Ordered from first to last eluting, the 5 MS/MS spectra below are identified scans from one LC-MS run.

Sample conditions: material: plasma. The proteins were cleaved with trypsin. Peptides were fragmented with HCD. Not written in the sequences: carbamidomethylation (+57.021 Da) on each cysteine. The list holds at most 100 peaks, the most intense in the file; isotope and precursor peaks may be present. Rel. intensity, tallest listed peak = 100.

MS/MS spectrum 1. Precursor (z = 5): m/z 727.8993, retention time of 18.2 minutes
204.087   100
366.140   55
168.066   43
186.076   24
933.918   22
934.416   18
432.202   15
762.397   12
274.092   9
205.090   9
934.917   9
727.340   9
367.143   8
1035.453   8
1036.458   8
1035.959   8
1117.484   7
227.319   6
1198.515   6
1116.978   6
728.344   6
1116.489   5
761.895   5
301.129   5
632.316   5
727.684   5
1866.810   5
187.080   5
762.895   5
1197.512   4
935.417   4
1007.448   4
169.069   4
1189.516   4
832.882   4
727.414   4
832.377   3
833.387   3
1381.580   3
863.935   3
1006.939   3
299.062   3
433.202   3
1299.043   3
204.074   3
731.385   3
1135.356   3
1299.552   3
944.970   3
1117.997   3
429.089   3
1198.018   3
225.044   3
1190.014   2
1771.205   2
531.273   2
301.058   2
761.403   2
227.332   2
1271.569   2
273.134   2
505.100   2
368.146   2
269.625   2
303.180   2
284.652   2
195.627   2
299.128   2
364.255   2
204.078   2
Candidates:
#1 HYTN[Glycan:HexNAc5Hex5Fuc1]SSQDVTVPCR	90%
Monoisotopic mass: 3634.4609 Da
Mass error: -0.2 ppm
Share of listed intensity explained: 74%
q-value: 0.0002
Ions assigned: ox HexNAc-2H2O at 168.07, ox HexNAc-2H2O M+1 at 169.07, ox HexNAc-H2O at 186.08, ox HexNAc-H2O M+1 at 187.08, ox HexNAc at 204.09, ox HexNAc M+1 at 205.09, a2 at 273.13, b2 at 301.13, ox HexHexNAc at 366.14, ox HexHexNAc M+1 at 367.14, ox HexHexNAc M+2 at 368.15, y3 at 432.20, y3 M+1 at 433.20, y4 at 531.27, y5 at 632.32, y6 at 731.39, Y0(2+) at 832.38, Y0(2+) M+1 at 832.88, Y0(2+) M+2 at 833.39, Y1(2+) at 933.92, Y1(2+) M+1 at 934.42, Y1(2+) M+2 at 934.92, Y1(2+) M+3 at 935.42, Y1+Fuc(2+) at 1006.94, Y1+Fuc(2+) M+1 at 1007.45, Y2(2+) at 1035.45, Y2(2+) M+1 at 1035.96, Y2(2+) M+2 at 1036.46, Y3(2+) at 1116.49, Y4(2+) at 1197.51, Y4(2+) M+1 at 1198.02, Y4(2+) M+2 at 1198.52, Y1 at 1866.81

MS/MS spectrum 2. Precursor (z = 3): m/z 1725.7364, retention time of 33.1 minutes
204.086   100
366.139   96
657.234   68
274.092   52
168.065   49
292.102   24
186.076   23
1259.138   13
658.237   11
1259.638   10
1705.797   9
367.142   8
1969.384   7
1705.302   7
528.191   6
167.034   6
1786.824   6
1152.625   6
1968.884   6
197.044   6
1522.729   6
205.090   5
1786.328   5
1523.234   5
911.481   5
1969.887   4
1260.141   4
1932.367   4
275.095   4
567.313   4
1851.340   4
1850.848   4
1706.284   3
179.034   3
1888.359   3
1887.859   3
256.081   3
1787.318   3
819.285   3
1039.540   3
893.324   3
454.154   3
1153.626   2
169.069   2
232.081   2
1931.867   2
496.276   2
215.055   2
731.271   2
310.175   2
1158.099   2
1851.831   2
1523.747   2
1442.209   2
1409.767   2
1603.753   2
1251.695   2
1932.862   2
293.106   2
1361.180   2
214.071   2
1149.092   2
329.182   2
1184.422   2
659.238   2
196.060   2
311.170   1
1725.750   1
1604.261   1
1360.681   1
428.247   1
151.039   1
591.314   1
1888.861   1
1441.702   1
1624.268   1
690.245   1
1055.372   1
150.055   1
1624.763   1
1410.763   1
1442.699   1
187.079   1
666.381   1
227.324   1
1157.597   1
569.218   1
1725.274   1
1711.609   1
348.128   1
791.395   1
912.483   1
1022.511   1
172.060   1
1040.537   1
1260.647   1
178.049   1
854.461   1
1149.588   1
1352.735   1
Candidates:
#1 VTQVYAEN[Glycan:HexNAc5Hex6NeuAc3]GTVLQGSTVASVYK	90%
Monoisotopic mass: 5174.1853 Da
Mass error: +0.4 ppm
Share of listed intensity explained: 80%
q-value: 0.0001
Ions assigned: ox HexNAc-2H2O at 168.07, ox HexNAc-2H2O M+1 at 169.07, ox HexNAc-H2O at 186.08, ox HexNAc-H2O M+1 at 187.08, ox HexNAc at 204.09, ox HexNAc M+1 at 205.09, ox NeuAc-H2O at 274.09, ox NeuAc-H2O M+1 at 275.10, ox NeuAc at 292.10, ox NeuAc M+1 at 293.11, y2 at 310.18, b3-H2O at 311.17, b3 at 329.18, ox HexHexNAc at 366.14, ox HexHexNAc M+1 at 367.14, b4 at 428.25, y4 at 496.28, ox Hex2HexNAc at 528.19, y5 at 567.31, b5 at 591.31, ox HexHexNAcNeuAc at 657.23, ox HexHexNAcNeuAc M+1 at 658.24, ox HexHexNAcNeuAc M+2 at 659.24, y6 at 666.38, y9 at 911.48, y9 M+1 at 912.48, y10 at 1039.54, y10 M+1 at 1040.54, y11 at 1152.63, y11 M+1 at 1153.63, Y0(2+) at 1157.60, Y0(2+) M+1 at 1158.10, y12 at 1251.70, Y1(2+) at 1259.14, Y1(2+) M+1 at 1259.64, Y1(2+) M+2 at 1260.14, Y1(2+) M+3 at 1260.65, Y2(2+) at 1360.68, Y2(2+) M+1 at 1361.18, y14 at 1409.77, y14 M+1 at 1410.76, Y3(2+) at 1441.70, Y3(2+) M+1 at 1442.21, Y3(2+) M+2 at 1442.70, Y4(2+) at 1522.73, Y4(2+) M+1 at 1523.23, Y4(2+) M+2 at 1523.75, Y5(2+) at 1603.75, Y5(2+) M+1 at 1604.26

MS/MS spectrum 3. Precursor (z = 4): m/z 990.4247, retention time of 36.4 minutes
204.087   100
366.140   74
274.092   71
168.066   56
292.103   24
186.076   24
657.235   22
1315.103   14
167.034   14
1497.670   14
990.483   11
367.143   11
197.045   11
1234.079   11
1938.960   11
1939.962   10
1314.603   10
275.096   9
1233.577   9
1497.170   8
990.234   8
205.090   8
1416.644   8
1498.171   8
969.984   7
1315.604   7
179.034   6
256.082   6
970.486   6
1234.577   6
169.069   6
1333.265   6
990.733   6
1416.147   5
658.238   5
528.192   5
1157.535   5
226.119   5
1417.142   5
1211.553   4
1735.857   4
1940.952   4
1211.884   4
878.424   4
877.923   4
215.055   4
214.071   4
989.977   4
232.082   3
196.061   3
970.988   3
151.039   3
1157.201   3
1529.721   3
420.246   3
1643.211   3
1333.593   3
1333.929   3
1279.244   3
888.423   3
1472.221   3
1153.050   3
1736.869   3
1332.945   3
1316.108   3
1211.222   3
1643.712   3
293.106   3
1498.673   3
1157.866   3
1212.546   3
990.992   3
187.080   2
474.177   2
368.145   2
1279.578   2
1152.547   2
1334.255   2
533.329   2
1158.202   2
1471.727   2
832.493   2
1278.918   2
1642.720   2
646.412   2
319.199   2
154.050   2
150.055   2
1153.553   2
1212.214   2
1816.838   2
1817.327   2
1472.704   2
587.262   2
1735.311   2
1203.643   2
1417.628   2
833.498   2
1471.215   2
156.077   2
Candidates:
#1 ALPQPQNVTSLLGCTH with an N-glycan of about 2223 Da, composition not settled	90%
Ions assigned: y1 at 156.08, ox HexNAc-2H2O at 168.07, ox HexNAc-2H2O M+1 at 169.07, ox HexNAc-H2O at 186.08, ox HexNAc-H2O M+1 at 187.08, ox HexNAc at 204.09, ox HexNAc M+1 at 205.09, int PQ at 226.12, ox HexHexNAc at 366.14, ox HexHexNAc M+1 at 367.14, ox HexHexNAc M+2 at 368.15, y4 at 474.18, ox Hex2HexNAc at 528.19, y5 at 587.26, y8 at 888.42, Y1(2+) at 969.98, Y1(2+) M+1 at 970.49, Y1(2+) M+2 at 970.99, Y3(2+) at 1152.55, Y3(2+) M+1 at 1153.05, Y3(2+) M+2 at 1153.55, Y4(2+) at 1233.58, Y4(2+) M+1 at 1234.08, Y4(2+) M+2 at 1234.58, Y5(2+) at 1314.60, Y5(2+) M+1 at 1315.10, Y5(2+) M+2 at 1315.60, Y5(2+) M+3 at 1316.11, Y1 at 1938.96, Y1 M+1 at 1939.96, Y1 M+2 at 1940.95

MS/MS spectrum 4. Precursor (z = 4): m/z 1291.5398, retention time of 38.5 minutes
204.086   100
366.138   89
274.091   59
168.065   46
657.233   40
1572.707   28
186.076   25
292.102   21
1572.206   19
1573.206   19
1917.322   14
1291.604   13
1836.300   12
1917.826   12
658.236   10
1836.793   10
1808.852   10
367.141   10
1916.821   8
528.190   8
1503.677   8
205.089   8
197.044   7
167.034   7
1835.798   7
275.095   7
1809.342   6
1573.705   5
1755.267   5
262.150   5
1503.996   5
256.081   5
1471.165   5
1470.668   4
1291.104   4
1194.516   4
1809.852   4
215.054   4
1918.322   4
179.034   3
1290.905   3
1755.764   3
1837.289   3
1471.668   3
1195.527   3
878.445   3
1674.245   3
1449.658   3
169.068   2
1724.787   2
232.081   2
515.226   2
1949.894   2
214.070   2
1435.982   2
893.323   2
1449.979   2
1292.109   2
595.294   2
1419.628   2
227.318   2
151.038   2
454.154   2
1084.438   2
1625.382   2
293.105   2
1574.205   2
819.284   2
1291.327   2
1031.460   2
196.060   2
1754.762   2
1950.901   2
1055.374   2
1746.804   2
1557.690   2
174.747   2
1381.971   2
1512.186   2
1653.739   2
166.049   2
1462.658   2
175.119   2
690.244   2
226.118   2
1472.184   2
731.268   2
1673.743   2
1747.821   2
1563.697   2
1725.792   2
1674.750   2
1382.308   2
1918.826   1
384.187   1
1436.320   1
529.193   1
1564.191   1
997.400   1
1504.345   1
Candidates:
#1 MPSQAPTGNFYPQPLLNSSMCLEDSR, glycosylated (about 2223 Da of glycan, composition uncertain)	90%
Ions assigned: ox HexNAc-2H2O at 168.07, ox HexNAc-2H2O M+1 at 169.07, y1 at 175.12, ox HexNAc-H2O at 186.08, ox HexNAc at 204.09, ox HexNAc M+1 at 205.09, int PQ at 226.12, y2 at 262.15, ox HexHexNAc at 366.14, ox HexHexNAc M+1 at 367.14, int PSQA at 384.19, b5 at 515.23, ox Hex2HexNAc at 528.19, ox Hex2HexNAc M+1 at 529.19, y8 at 997.40, b10 at 1031.46, y9 at 1084.44, b11 at 1194.52, b11 M+1 at 1195.53, b13 at 1419.63, Y0(2+) at 1470.67, Y0(2+) M+1 at 1471.17, Y0(2+) M+2 at 1471.67, y13-H2O at 1503.68, Y1(2+) at 1572.21, Y1(2+) M+1 at 1572.71, Y1(2+) M+2 at 1573.21, Y1(2+) M+3 at 1573.71, Y2(2+) at 1673.74, Y2(2+) M+1 at 1674.25, Y2(2+) M+2 at 1674.75, y15 at 1746.80, y15 M+1 at 1747.82, Y3(2+) at 1754.76, Y3(2+) M+1 at 1755.27, Y3(2+) M+2 at 1755.76, Y4(2+) at 1835.80, Y4(2+) M+1 at 1836.30, Y4(2+) M+2 at 1836.79, Y4(2+) M+3 at 1837.29, Y5(2+) at 1916.82, Y5(2+) M+1 at 1917.32, Y5(2+) M+2 at 1917.83, Y5(2+) M+3 at 1918.32

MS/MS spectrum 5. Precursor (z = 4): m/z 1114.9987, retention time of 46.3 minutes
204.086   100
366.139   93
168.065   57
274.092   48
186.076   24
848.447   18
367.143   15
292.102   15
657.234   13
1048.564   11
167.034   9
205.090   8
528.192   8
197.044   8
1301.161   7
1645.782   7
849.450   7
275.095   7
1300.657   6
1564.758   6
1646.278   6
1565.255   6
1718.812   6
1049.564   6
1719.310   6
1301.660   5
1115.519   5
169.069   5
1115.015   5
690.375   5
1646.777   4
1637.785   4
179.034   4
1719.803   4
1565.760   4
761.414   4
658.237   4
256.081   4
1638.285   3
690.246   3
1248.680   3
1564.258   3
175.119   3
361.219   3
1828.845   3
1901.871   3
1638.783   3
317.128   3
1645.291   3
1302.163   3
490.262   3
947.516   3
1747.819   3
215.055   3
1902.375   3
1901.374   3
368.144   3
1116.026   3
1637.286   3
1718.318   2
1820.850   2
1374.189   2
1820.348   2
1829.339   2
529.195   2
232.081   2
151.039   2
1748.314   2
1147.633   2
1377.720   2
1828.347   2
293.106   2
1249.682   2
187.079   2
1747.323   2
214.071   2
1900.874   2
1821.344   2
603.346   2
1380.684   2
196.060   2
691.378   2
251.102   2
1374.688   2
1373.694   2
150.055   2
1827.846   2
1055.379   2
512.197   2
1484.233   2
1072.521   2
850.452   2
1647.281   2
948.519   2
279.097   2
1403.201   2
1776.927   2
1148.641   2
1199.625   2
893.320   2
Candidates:
#1 GCVLLSYLN[Glycan:HexNAc4Hex5Fuc1NeuAc1]ETVTVSASLESVR	90%
Monoisotopic mass: 4455.9607 Da
Mass error: +1.1 ppm
Share of listed intensity explained: 81%
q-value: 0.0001
Ions assigned: ox HexNAc-2H2O at 168.07, ox HexNAc-2H2O M+1 at 169.07, y1 at 175.12, ox HexNAc-H2O at 186.08, ox HexNAc-H2O M+1 at 187.08, ox HexNAc at 204.09, ox HexNAc M+1 at 205.09, int SY at 251.10, ox NeuAc-H2O at 274.09, ox NeuAc-H2O M+1 at 275.10, ox NeuAc at 292.10, ox NeuAc M+1 at 293.11, b3 at 317.13, y3 at 361.22, ox HexHexNAc at 366.14, ox HexHexNAc M+1 at 367.14, ox HexHexNAc M+2 at 368.14, y4 at 490.26, ox HexHexNAcFuc at 512.20, ox Hex2HexNAc at 528.19, ox Hex2HexNAc M+1 at 529.20, y5 at 603.35, ox HexHexNAcNeuAc at 657.23, ox HexHexNAcNeuAc M+1 at 658.24, y6 at 690.38, y6 M+1 at 691.38, y7 at 761.41, y8 at 848.45, y8 M+1 at 849.45, y8 M+2 at 850.45, y9 at 947.52, y9 M+1 at 948.52, y10 at 1048.56, y10 M+1 at 1049.56, y11 at 1147.63, y11 M+1 at 1148.64, y12 at 1248.68, y12 M+1 at 1249.68, Y1(2+) at 1300.66, Y1(2+) M+1 at 1301.16, Y1(2+) M+2 at 1301.66, Y1(2+) M+3 at 1302.16, Y1+Fuc(2+) at 1373.69, Y1+Fuc(2+) M+1 at 1374.19, Y1+Fuc(2+) M+2 at 1374.69, y13 at 1377.72, Y4(2+) at 1564.26, Y4(2+) M+1 at 1564.76, Y4(2+) M+2 at 1565.26, Y4(2+) M+3 at 1565.76, Y5(2+) at 1645.29, Y5(2+) M+1 at 1645.78, Y5(2+) M+2 at 1646.28, Y5(2+) M+3 at 1646.78